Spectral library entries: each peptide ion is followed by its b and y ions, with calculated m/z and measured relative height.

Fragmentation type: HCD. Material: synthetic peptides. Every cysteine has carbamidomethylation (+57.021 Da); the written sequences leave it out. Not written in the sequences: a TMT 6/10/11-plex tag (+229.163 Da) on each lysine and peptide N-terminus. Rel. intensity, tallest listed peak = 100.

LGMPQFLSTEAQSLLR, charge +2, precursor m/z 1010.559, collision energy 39
(175.119;34)[y1] (288.203;5)[y2] (343.254;40)[b1] (400.276;100)[b2] (401.287;13)[y3] (488.319;6)[y4] (531.316;75)[b3] (616.378;4)[y5]
(687.415;25)[y6] (745.404;3)[y13 2+] (756.428;22)[b5] (816.457;7)[y7] (903.496;22)[b6] (917.505;5)[y8] (1004.537;25)[y9] (1016.580;13)[b7]
(1103.612;7)[b8] (1117.621;16)[y10] (1264.690;14)[y11] (1333.702;7)[b10] (1392.748;7)[y12] (1489.801;57)[y13] (1620.841;4)[y14] (1677.863;10)[y15]

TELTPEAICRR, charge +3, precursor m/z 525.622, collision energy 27
(175.119;24)[y1] (302.671;6)[y4 2+] (331.220;7)[y2] (338.190;100)[y5 2+] (451.237;30)[y7 2+] (460.260;18)[b2] (491.251;5)[y3] (558.303;25)[y9 2+]
(573.345;23)[b3] (622.824;6)[y10 2+] (674.392;48)[b4] (700.874;36)[b10 2+] (900.488;26)[b6] (901.467;11)[y7] (971.525;7)[b7]

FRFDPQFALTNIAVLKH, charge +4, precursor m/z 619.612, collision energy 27
(156.077;18)[y1] (313.713;6)[y3 2+] (363.247;6)[y4 2+] (398.221;100)[b4 2+] (513.335;12)[y2] (584.311;6)[b7 2+] (626.419;12)[y3] (725.487;6)[y4]
(774.124;24)[b16 3+] (783.917;24)[b11 2+] (840.459;6)[b12 2+] (841.004;35)[y13 2+] (875.978;12)[b13 2+]

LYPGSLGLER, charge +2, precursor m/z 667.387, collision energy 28
(175.119;68)[y1] (304.162;2)[y2] (343.254;91)[b1] (414.732;2)[y8 2+] (474.267;4)[y4] (496.264;4)[y9 2+] (506.318;100)[b2] (587.351;3)[y5]
(660.392;7)[b4] (731.405;6)[y7] (747.424;11)[b5] (828.457;93)[y8] (860.508;11)[b6] (917.529;18)[b7] (991.521;48)[y9] (1030.613;11)[b8]
(1159.656;22)[b9]

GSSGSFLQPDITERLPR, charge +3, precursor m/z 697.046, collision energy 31
(271.182;50)[y4 2+] (442.769;100)[y7 2+] (548.809;17)[y9 2+] (605.309;33)[b5] (752.378;67)[b6] (865.462;33)[b7] (993.520;33)[b8] (1096.611;17)[y9]
(1205.600;33)[b10]

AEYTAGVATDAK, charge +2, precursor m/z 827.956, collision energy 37
(301.207;29)[b1] (376.276;28)[y1] (430.250;61)[b2] (447.313;100)[y2] (562.340;14)[y3] (593.313;31)[b3] (663.387;17)[y4] (694.361;31)[b4]
(734.425;29)[y5] (765.398;21)[b5] (822.419;37)[b6] (833.493;7)[y6] (890.514;21)[y7] (921.488;24)[b7] (961.552;14)[y8] (992.525;12)[b8]
(1062.599;11)[y9] (1093.573;4)[b9] (1208.600;19)[b10] (1225.663;7)[y10] (1279.637;3)[b11] (1354.705;4)[y11]

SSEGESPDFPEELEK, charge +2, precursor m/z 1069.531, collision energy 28
(317.202;12)[b1] (376.276;48)[y1] (404.234;6)[b2] (505.318;13)[y2] (533.277;25)[b3] (590.298;7)[b4] (618.402;18)[y3] (719.341;46)[b5]
(747.445;12)[y4] (806.373;51)[b6] (973.540;52)[y6] (1018.453;100)[b8] (1120.609;88)[y7] (1165.521;27)[b9] (1332.688;37)[y9] (1391.616;9)[b11]
(1419.720;27)[y10] (1520.659;11)[b12] (1605.785;5)[y12]

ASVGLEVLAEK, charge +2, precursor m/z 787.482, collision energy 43
(301.207;72)[b1] (376.276;82)[y1] (388.239;100)[b2] (487.308;43)[b3] (505.318;38)[y2] (544.329;67)[b4] (576.355;48)[y3] (657.413;37)[b5]
(689.440;32)[y4] (786.456;93)[b6] (788.508;19)[y5] (885.524;42)[b7] (917.551;12)[y6] (998.608;21)[b8] (1030.635;4)[y7] (1069.646;9)[b9]
(1087.656;12)[y8] (1186.724;3)[y9] (1198.688;4)[b10] (1273.756;5)[y10]

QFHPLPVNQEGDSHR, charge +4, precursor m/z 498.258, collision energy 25
(175.119;7)[y1] (200.109;6)[y3 2+] (257.622;3)[y4 2+] (286.133;11)[y5 2+] (312.178;5)[y2] (321.682;15)[b3 2+] (350.654;4)[y6 2+] (358.229;2)[b1]
(370.208;7)[b4 2+] (380.179;2)[y10 3+] (399.210;21)[y3] (414.683;4)[y7 2+] (426.750;81)[b5 2+] (450.225;5)[y12 3+] (471.705;4)[y8 2+] (475.276;18)[b6 2+]
(505.297;8)[b2] (514.237;13)[y4] (524.811;73)[b7 2+] (569.765;32)[y10 2+] (571.258;100)[y5] (581.832;68)[b8 2+] (626.307;2)[y11 2+] (642.356;29)[b3]
(645.861;40)[b9 2+] (674.834;6)[y12 2+] (700.301;31)[y6] (739.409;1)[b4] (796.407;3)[b12 2+] (828.359;6)[y7] (852.493;17)[b5] (942.402;3)[y8]
(1138.524;1)[y10]

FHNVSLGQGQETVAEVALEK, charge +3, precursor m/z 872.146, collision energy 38
(314.674;15)[b3 2+] (364.208;13)[b4 2+] (376.276;100)[y1] (377.239;11)[b1] (407.724;23)[b5 2+] (464.266;5)[b6 2+] (492.777;13)[b7 2+] (505.318;69)[y2]
(514.298;21)[b2] (556.806;27)[b8 2+] (585.317;19)[b9 2+] (618.402;61)[y3] (628.340;32)[b3] (649.346;29)[b10 2+] (689.440;85)[y4] (713.867;34)[b11 2+]
(727.409;40)[b4] (764.391;16)[b12 2+] (788.508;37)[y5] (814.441;44)[b5] (844.457;11)[y14 2+] (849.444;11)[b14 2+] (913.965;5)[b15 2+] (917.551;27)[y6]
(927.525;32)[b6] (984.546;19)[b7] (988.588;47)[y7] (1087.656;8)[y8] (1112.605;19)[b8] (1169.626;6)[b9] (1188.704;10)[y9] (1297.685;6)[b10]

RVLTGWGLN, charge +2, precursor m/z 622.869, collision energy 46
(133.061;100)[y1] (246.145;10)[y2] (350.239;7)[b4 2+] (378.750;36)[b5 2+] (386.271;51)[b1] (471.790;24)[b6 2+] (485.340;14)[b2] (500.301;36)[b7 2+]
(556.843;4)[b8 2+] (598.424;12)[b3] (699.471;13)[b4] (756.493;70)[b5] (942.572;26)[b6] (999.594;58)[b7]

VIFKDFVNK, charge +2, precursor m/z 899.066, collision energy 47
(329.239;100)[b1] (376.276;20)[y1] (442.323;50)[b2] (473.828;1)[b4 2+] (490.319;17)[y2] (531.342;6)[b5 2+] (589.387;20)[y3] (736.456;8)[y4]
(851.482;4)[y5] (946.649;3)[b4] (1061.676;14)[b5] (1208.740;3)[y6]

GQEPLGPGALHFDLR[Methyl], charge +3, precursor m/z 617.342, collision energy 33
(189.135;8)[y1] (287.192;2)[b1] (302.219;100)[y2] (351.190;28)[y5 2+] (407.732;9)[y6 2+] (415.250;11)[b2] (417.246;7)[y3] (443.251;6)[y7 2+]
(471.761;3)[y8 2+] (520.288;49)[y9 2+] (544.293;92)[b3] (548.799;41)[y10 2+] (564.314;26)[y4] (605.341;1)[y11 2+] (641.346;10)[b4] (643.856;8)[b11 2+]
(653.867;7)[y12 2+] (701.373;46)[y5] (717.391;2)[b12 2+] (754.430;42)[b5] (774.904;42)[b13 2+] (811.451;49)[b6] (814.457;16)[y6] (885.494;6)[y7]
(942.516;13)[y8] (965.525;6)[b8] (1036.562;12)[b9] (1039.568;16)[y9] (1096.590;20)[y10] (1149.646;10)[b10] (1209.674;3)[y11]

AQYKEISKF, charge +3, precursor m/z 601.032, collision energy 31
(166.086;11)[y1] (301.207;34)[b1] (429.266;29)[b2] (475.297;24)[b4 2+] (523.344;21)[y2] (539.818;100)[b5 2+] (592.329;34)[b3] (596.361;84)[b6 2+]
(605.384;29)[y6 2+] (610.376;74)[y3] (639.877;18)[b7 2+] (686.916;45)[y7 2+] (723.460;45)[y4] (750.945;71)[y8 2+] (852.503;32)[y5] (1078.630;8)[b5]